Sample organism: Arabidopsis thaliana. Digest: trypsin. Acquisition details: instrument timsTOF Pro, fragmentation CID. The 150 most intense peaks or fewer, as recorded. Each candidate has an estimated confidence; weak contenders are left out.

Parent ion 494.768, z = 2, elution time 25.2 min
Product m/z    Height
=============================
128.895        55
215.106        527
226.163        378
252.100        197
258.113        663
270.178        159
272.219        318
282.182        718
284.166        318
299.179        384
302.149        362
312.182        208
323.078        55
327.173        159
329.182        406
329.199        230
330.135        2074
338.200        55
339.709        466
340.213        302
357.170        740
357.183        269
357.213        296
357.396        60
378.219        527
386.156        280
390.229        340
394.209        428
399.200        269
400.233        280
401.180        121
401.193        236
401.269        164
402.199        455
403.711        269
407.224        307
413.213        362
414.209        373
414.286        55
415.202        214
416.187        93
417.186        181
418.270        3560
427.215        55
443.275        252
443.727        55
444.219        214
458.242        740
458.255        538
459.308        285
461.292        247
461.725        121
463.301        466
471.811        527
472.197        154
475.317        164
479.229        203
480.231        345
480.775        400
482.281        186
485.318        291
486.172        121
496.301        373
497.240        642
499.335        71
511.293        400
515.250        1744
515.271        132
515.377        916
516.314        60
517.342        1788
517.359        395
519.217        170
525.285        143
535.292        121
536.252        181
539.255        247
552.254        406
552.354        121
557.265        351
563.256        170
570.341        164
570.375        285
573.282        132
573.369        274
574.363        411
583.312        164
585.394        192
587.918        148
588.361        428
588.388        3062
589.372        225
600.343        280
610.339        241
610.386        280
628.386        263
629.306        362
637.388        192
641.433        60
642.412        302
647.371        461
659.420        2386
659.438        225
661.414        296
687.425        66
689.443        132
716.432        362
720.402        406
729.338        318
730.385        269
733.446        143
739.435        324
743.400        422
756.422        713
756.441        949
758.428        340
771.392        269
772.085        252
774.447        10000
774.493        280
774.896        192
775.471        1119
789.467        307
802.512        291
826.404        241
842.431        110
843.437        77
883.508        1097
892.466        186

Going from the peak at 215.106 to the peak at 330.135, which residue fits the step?
It works out to 115.029, which fits asparagine (N) with deamidation (residue mass 115.027).

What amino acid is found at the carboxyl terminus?
K, that is, lysine.

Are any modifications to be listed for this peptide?
Yep: deamidation on N3.

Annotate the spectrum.
| m/z | ion |
|---|---|
| 418.270 | y4 |
| 517.342 | y5 +V |
| 588.388 | y6 +A |
| 659.420 | y7 +A |
| 774.447 | y8 +N[Deamidated] |
| 215.106 | b2 +DV |
| 330.135 | b3 +N[Deamidated] |
| 842.431 | b9 |
| 499.335 | y5-H2O |
| 570.375 | y6-H2O |
| 756.441 | y8-H2O |
| 258.113 | int. N[Deamidated]AA |
| 357.183 | int. VN[Deamidated]AA |
| 843.437 | b9 iso1 |

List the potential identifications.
{"DVN[Deamidated]AAVGTIK": "confident"}

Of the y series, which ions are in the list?
y4, y5, y6, y7 and y8.

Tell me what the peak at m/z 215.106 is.
Ion b2 is the peak at m/z 215.106: the first 2 residues (DV), charge 1+.

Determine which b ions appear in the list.
b2, b3 and b9.